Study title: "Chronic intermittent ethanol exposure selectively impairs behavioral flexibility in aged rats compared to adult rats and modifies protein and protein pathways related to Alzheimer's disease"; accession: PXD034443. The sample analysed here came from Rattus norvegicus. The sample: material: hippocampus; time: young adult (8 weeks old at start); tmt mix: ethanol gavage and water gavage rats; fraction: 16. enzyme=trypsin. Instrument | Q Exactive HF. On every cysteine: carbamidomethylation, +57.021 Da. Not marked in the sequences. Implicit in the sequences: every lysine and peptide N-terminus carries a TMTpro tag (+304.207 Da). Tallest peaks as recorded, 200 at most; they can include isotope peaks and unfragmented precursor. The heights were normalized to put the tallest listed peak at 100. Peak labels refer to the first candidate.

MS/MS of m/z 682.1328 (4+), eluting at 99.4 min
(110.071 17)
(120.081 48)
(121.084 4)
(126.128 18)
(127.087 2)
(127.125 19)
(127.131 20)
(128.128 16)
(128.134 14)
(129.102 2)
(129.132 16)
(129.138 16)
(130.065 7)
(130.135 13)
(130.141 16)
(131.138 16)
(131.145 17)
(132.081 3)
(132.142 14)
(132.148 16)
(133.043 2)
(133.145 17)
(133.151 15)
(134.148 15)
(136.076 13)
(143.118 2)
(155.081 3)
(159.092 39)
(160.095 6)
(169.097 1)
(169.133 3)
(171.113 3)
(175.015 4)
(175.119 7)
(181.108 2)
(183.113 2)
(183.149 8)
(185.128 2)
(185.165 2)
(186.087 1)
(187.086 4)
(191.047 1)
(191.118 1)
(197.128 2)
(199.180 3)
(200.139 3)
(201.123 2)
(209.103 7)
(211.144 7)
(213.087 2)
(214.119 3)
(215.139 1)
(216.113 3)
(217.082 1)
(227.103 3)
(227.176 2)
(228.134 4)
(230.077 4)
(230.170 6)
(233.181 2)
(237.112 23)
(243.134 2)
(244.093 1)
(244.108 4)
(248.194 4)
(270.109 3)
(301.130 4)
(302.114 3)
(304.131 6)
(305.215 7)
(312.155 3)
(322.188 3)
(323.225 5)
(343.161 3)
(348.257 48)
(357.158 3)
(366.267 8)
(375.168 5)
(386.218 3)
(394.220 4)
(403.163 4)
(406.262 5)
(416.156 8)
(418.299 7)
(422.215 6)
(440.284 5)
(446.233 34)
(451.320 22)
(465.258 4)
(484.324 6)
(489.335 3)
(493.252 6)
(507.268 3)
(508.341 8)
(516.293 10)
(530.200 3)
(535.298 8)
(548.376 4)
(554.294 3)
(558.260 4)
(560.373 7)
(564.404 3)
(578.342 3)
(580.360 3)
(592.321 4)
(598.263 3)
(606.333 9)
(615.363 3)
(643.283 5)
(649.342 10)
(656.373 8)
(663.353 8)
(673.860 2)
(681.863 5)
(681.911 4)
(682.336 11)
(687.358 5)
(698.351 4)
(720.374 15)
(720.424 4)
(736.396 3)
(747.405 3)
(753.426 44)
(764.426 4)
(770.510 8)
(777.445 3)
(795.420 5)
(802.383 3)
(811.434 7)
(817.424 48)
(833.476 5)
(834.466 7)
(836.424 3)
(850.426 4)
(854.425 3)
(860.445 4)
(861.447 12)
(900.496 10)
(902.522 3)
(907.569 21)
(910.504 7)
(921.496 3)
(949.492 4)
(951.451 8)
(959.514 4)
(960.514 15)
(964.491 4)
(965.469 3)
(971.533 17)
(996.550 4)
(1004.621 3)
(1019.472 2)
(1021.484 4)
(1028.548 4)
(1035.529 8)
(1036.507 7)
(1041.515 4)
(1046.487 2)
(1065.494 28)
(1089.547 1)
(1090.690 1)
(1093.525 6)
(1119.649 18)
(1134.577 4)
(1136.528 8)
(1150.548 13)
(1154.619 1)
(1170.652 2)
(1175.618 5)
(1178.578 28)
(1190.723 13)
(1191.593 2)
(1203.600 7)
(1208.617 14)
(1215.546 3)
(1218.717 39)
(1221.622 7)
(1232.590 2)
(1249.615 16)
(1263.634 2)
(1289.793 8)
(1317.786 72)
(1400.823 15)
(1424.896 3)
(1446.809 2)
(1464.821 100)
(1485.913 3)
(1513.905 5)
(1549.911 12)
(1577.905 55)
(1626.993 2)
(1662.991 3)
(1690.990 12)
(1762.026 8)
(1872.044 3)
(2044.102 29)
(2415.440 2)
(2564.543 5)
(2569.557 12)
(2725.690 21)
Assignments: 175.119 y1 +R | 663.353 y5 | 720.374 y6 +G | 817.424 y7 +P | 964.491 y8 +F | 1035.529 y9 +A | 861.447 y15²⁺ | 1154.619 y21²⁺ | 418.299 b1 +L | 489.335 b2 +A | 560.373 b3 +A | 770.510 b5 +PI | 907.569 b6 +H | 1004.621 b7 +P | 1119.649 b8 +D | 1218.717 b9 +V | 1317.786 b10 +V | 1464.821 b11 +M(+15.99) | 1577.905 b12 +L | 1690.990 b13 +I | 1762.026 b14 +A | 484.324 y4-CH4SO | 656.373 y6-CH4SO | 753.426 y7-CH4SO | 900.496 y8-CH4SO | 971.533 y9-CH4SO | 795.420 y14-NH3²⁺ | 1400.823 b11-CH4SO | 1446.809 b11-H2O | 1513.905 b12-CH4SO | 1626.993 b13-CH4SO | 1190.723 a9 | 1289.793 a10 | 1549.911 a12 | 1662.991 a13 | 270.109 internal PGD | 312.155 internal PDV | 558.260 internal PDVVM(+15.99) | 110.071 imm H | 120.081 imm F | 305.215 whole tag | 126.128 tag reporter | 127.125 tag reporter | 127.131 tag reporter | 128.128 tag reporter | 128.134 tag reporter | 129.132 tag reporter | 129.138 tag reporter | 130.135 tag reporter | 130.141 tag reporter | 131.138 tag reporter | 131.145 tag reporter | 132.142 tag reporter | 132.148 tag reporter | 133.145 tag reporter | 133.151 tag reporter | 134.148 tag reporter | 121.084 imm F 13C
Putative IDs: {"LAAPIHPDVVM(+15.99)LIAFPGDILM(+15.99)R": 0.99}
Theoretical neutral mass: 2724.5031 Da; Precursor error: -0.4 ppm; Share of listed intensity explained: 53%; Cleavages seen: 17 of 21